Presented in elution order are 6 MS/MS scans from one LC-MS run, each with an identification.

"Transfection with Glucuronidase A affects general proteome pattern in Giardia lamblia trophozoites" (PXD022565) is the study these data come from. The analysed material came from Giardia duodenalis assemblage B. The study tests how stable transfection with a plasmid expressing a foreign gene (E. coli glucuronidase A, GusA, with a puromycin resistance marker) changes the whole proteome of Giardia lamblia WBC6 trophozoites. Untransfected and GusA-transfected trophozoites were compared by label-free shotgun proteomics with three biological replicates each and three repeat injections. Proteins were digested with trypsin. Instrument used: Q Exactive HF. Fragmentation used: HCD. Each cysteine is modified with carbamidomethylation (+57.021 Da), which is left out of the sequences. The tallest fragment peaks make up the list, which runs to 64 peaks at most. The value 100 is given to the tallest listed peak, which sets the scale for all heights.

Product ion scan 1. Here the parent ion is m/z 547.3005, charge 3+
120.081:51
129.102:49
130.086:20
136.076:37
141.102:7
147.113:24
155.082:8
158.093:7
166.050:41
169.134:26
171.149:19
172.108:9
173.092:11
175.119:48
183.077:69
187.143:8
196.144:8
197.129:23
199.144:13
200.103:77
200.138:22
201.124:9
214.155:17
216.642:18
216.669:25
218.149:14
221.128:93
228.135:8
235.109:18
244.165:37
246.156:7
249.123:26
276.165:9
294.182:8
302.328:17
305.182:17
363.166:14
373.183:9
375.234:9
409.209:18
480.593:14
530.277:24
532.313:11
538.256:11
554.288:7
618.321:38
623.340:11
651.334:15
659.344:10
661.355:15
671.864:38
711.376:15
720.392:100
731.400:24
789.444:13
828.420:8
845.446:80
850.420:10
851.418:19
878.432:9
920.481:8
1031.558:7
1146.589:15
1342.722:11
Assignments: 147.113 y1 +K | 218.149 y2 +A | 305.182 y3 +S | 532.313 y5 +NL | 661.355 y6 +E | 789.444 y7 +K | 1031.558 y9 +EI | 1146.589 y10 +D | 623.340 y11 2+ +V | 1342.722 y12 +P | 671.864 y12 2+ | 720.392 y13 2+ +P | 480.593 y13 3+ | 200.103 b2 +AQ | 850.420 b8 | 554.288 b10 2+ +KE | 711.376 b13 2+ +NLS | 129.102 y1-H2O | 130.086 y1-NH3 | 200.138 y2-H2O | 201.124 y2-NH3 | 183.077 b2-NH3 | 659.344 b12-NH3 2+ | 172.108 a2 | 294.182 internal PPV | 409.209 internal PPVD | 651.334 internal PPVDEI | 851.418 b8 isotope
Interpretation: AQPPVDEIKENLSAK with an M+1 precursor
Probability correct: 90%
Observed mass: 1638.880 Da (M+1 peak); Residues whose order the peaks leave open: A1-Q2, E7-I8, N11-L12

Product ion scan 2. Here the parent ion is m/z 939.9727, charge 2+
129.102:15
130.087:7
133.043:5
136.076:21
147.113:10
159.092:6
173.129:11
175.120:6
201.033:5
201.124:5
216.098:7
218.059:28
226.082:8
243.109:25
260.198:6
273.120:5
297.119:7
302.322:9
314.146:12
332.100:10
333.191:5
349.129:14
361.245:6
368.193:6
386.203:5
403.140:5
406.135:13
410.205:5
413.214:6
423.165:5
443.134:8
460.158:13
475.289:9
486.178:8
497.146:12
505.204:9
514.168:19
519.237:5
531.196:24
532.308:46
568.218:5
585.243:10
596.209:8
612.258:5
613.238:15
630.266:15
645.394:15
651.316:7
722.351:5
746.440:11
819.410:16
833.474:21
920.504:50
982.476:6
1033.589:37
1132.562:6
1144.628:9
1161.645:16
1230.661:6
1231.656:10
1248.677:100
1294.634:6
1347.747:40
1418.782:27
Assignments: 147.113 y1 +K | 260.198 y2 +L | 361.245 y3 +T | 475.289 y4 +N | 532.308 y5 +G | 645.394 y6 +I | 746.440 y7 +T | 833.474 y8 +S | 920.504 y9 +S | 1033.589 y10 +L | 1161.645 y11 +Q | 1248.677 y12 +S | 1347.747 y13 +V | 1418.782 y14 +A | 218.059 b2 +GC | 332.100 b3 +N | 460.158 b4 +Q | 531.196 b5 +A | 630.266 b6 +V | 129.102 y1-H2O | 130.087 y1-NH3 | 1144.628 y11-NH3 | 1230.661 y12-H2O | 1231.656 y12-NH3 | 443.134 b4-NH3 | 514.168 b5-NH3 | 612.258 b6-H2O | 613.238 b6-NH3 | 173.129 internal LS-CO | 201.124 internal LS | 216.098 internal SQ | 243.109 internal NQ | 273.120 internal GNT | 314.146 internal NQA | 386.203 internal QAVS | 403.140 internal CNQ | 413.214 internal NQAV | 133.043 immonium C(cam)
Interpretation: GCNQAVSQLSSTIGNTLK with an M+1 precursor
Probability correct: 99%
Observed mass: 1877.931 Da (M+1 peak); Residues whose order the peaks leave open: G1-C2

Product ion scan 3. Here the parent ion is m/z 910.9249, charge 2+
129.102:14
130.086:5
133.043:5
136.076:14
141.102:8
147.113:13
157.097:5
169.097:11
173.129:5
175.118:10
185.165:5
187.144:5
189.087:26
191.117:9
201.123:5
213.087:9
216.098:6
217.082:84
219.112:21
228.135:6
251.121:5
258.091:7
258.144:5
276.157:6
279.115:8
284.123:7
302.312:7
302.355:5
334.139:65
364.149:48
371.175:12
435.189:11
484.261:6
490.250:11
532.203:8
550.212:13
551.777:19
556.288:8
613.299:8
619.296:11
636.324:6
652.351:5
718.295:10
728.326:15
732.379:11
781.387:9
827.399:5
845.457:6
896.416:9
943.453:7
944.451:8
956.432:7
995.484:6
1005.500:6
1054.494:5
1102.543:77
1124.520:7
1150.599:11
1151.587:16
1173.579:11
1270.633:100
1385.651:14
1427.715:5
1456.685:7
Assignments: 147.113 y1 +K | 276.157 y2 +E | 490.250 y4 +DV | 619.296 y5 +E | 732.379 y6 +L | 845.457 y7 +L | 1005.500 y8 +C | 1102.543 y9 +P | 551.777 y9 2+ | 1173.579 y10 +A | 1270.633 y11 +P | 1385.651 y12 +D | 1456.685 y13 +A | 217.082 b2 +SE | 364.149 b3 +F | 435.189 b4 +A | 550.212 b5 +D | 718.295 b7 +PA | 129.102 y1-H2O | 130.086 y1-NH3 | 258.144 y2-H2O | 532.203 b5-H2O | 189.087 a2 | 141.102 internal PA-CO | 169.097 internal PA | 191.117 internal FA-CO | 213.087 internal DP | 219.112 internal FA | 258.091 internal PC | 284.123 internal ADP | 334.139 internal FAD | 371.175 internal PCL | 484.261 internal PCLL | 613.299 internal PCLLE | 652.351 internal PAPCLL | 728.326 internal PCLLED | 133.043 immonium C(cam)
Interpretation: SEFADPAPCLLEDVEK with an M+1 precursor
Probability correct: 99%
Observed mass: 1819.835 Da (M+1 peak); Residues whose order the peaks leave open: S1-E2, D13-V14

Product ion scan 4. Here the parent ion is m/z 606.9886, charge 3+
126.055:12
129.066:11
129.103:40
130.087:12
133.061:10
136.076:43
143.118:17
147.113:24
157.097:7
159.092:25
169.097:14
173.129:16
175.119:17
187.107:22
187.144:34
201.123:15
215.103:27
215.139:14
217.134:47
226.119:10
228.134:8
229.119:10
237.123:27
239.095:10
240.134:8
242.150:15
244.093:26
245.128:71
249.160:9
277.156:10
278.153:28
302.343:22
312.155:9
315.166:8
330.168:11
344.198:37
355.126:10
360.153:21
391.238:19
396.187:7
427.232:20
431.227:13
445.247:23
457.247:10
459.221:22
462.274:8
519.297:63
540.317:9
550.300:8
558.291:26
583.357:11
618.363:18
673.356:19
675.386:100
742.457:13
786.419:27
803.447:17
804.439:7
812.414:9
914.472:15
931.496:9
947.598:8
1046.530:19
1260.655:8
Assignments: 147.113 y1 +K | 278.153 y2 +M | 391.238 y3 +L | 462.274 y4 +A | 519.297 y5 +G | 618.363 y6 +V | 675.386 y7 +G | 803.447 y8 +Q | 931.496 y9 +Q | 1046.530 y10 +D | 1260.655 y12 +TL | 215.103 b2 +VD | 312.155 b3 +P | 459.221 b4 +F | 558.291 b5 +V | 129.103 y1-H2O | 130.087 y1-NH3 | 445.247 y4-NH3 | 786.419 y8-NH3 | 914.472 y9-NH3 | 187.107 a2 | 431.227 a4 | 228.134 internal VGA | 242.150 internal GAL | 330.168 internal TLD | 344.198 internal PFV | 360.153 internal DPF | 673.356 internal PFVTLD
Interpretation: VDPFVTLDQQGVGALMK with an M+1 precursor
Probability correct: 99%
Source protein: Pyruvate, phosphate dikinase (QR46_0698, A0A132NZX6); Organism: Giardia duodenalis; Observed mass: 1817.944 Da (M+1 peak); Residues whose order the peaks leave open: V1-D2, T6-L7

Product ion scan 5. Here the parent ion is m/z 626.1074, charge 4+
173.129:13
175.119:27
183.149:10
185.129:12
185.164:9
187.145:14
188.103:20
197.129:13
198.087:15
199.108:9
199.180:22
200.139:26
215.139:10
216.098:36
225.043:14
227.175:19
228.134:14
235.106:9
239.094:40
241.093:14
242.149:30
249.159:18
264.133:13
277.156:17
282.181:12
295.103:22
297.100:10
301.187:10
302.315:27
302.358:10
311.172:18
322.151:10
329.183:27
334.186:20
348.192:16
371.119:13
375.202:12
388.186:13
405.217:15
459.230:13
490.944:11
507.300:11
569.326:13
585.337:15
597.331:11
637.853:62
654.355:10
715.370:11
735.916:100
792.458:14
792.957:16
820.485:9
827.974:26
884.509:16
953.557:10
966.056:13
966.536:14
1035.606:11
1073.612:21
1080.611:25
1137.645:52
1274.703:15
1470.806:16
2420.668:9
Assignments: 175.119 y1 +R | 507.300 y4 +FGK | 1080.611 y9 | 1137.645 y10 +G | 569.326 y10 2+ | 1274.703 y11 +H | 637.853 y11 2+ | 1470.806 y13 +PV | 735.916 y13 2+ | 490.944 y13 3+ | 792.458 y14 2+ +I | 827.974 y15 2+ +A | 884.509 y16 2+ +I | 966.056 y17 2+ +Y | 216.098 b2 +NT | 329.183 b3 +L | 966.536 y8-NH3 | 198.087 b2-H2O | 311.172 b3-H2O | 715.370 b6-H2O | 188.103 a2 | 301.187 a3 | 185.129 internal IA | 187.145 internal TL-CO | 197.129 internal PV | 199.180 internal LL-CO | 215.139 internal TL | 227.175 internal LL | 242.149 internal LQ | 249.159 internal YI-CO | 277.156 internal YI | 282.181 internal AIP | 334.186 internal PVH | 348.192 internal YIA | 792.957 y14 2+ isotope
Interpretation: NTLLQYIAIPVHGPYLSLFGKR with an M+1 precursor
Probability correct: 99%
Source protein: Uncharacterized protein (QR46_0336, A0A132NZW3); Organism: Giardia duodenalis; Observed mass: 2500.400 Da (M+1 peak); Residues whose order the peaks leave open: N1-T2, L4-Q5, P10-V11, P14-L18, F19-K21

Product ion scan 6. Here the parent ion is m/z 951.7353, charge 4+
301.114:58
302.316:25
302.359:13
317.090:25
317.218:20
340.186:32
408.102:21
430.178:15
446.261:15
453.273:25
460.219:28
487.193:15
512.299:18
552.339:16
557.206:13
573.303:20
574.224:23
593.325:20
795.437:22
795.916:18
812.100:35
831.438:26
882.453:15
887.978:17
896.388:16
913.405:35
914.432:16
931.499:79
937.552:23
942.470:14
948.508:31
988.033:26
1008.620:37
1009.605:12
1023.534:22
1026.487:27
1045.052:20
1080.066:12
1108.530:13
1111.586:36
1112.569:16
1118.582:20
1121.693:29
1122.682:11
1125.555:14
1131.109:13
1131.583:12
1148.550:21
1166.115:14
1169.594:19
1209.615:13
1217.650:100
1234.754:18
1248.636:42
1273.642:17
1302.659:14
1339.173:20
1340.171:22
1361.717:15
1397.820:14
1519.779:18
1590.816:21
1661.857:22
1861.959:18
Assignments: 317.218 y3 +GLK | 446.261 y4 +E | 593.325 y5 +F | 948.508 y9 | 1111.586 y10 +Y | 1248.636 y11 +H | 1361.717 y12 +L | 1519.779 y14 +SA | 1590.816 y15 +A | 795.916 y15 2+ | 1661.857 y16 +A | 831.438 y16 2+ | 887.978 y17 2+ +I | 1861.959 y18 +S | 931.499 y18 2+ | 988.033 y19 2+ +I | 1045.052 y20 2+ +N | 1118.582 y21 2+ +F | 1217.650 y23 2+ +PT | 812.100 y23 3+ | 1339.173 y25 2+ +NE | 301.114 b3 +NGE | 487.193 b4 +W | 574.224 b5 +S | 913.405 b8 +PLE | 1026.487 b9 +L | 1125.555 b10 +V | 1273.642 y24-NH3 2+ | 557.206 b5-NH3 | 896.388 b8-NH3 | 1108.530 b10-NH3 | 340.186 internal PLE | 453.273 internal PLEL | 460.219 internal PTFN | 552.339 internal PLELV | 573.303 internal PTFNI
Interpretation: NGEWSPLELVNEPTFNISIAASALHYGQAVFEGLK with an M+2 precursor
Probability correct: 99%
Observed mass: 3802.912 Da (M+2 peak); Residues whose order the peaks leave open: N1-E3, P6-E8, N11-E12, P13-T14, S22-A23, G27-V30, G33-K35